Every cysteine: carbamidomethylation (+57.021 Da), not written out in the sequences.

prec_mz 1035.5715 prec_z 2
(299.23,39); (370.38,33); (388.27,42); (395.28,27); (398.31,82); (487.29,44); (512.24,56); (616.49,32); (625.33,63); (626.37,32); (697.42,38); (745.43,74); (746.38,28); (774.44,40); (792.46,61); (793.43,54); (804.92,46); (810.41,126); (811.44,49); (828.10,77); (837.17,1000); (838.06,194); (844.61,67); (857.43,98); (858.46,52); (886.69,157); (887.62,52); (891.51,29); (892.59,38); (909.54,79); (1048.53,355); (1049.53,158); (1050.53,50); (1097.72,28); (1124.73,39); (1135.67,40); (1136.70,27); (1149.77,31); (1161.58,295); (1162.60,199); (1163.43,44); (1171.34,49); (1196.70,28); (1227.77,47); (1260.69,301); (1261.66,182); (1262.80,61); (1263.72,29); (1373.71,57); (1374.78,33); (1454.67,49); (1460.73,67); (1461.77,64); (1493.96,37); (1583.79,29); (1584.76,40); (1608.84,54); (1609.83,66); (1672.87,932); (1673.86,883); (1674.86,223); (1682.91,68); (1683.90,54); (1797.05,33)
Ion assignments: 388.27 is y3 +LQK, 487.29 is y4 +V, 616.49 is y5 +E, 745.43 is y6 +E, 844.61 is y7 +V, 1048.53 is y9 +GM(+15.99), 1161.58 is y10 +I, 1260.69 is y11 +V, 1373.71 is y12 +I, 1460.73 is y13 +S, 1672.87 is y15 +PD, 837.17 is y15^2+, 886.69 is y16^2+ +V, 299.23 is b3 +GQL, 398.31 is b4 +V, 697.42 is b7 +PDS, 810.41 is b8 +I, 909.54 is b9 +V, 1454.67 is b14, 1583.79 is b15 +E, 1682.91 is b16 +V, 792.46 is b8-H2O, 891.51 is b9-H2O, 892.59 is b9-NH3, 746.38 is y6 13C, 811.44 is b8 13C, 1049.53 is y9 13C, 1162.60 is y10 13C, 1261.66 is y11 13C, 1374.78 is y12 13C, 1461.77 is y13 13C, 1673.86 is y15 13C, 1683.90 is b16 13C
Leading candidate: GQLVPDSIVIGM(+15.99)VEEVLQK
Conf.: strong
Calculated monoisotopic mass: 2069.1078 Da
Share of listed intensity explained: 77%
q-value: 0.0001
From protein: Adenylate kinase (adk, P61115)
Precursor neutral mass: 2069.128 Da

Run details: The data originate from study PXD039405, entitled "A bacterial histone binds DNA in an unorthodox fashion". Conditions of this sample: organism: Bdellovibrio bacteriovorus; material: cells; extract: sucrose gradient top fraction (soluble cytosolic proteins); method: LTQ Orbitrap Velos, CID, 120 min stepped gradient. Digestion was done with trypsin. Fragmentation technique: CID. Low-resolution MS/MS; allow 0.5 m/z on fragment masses.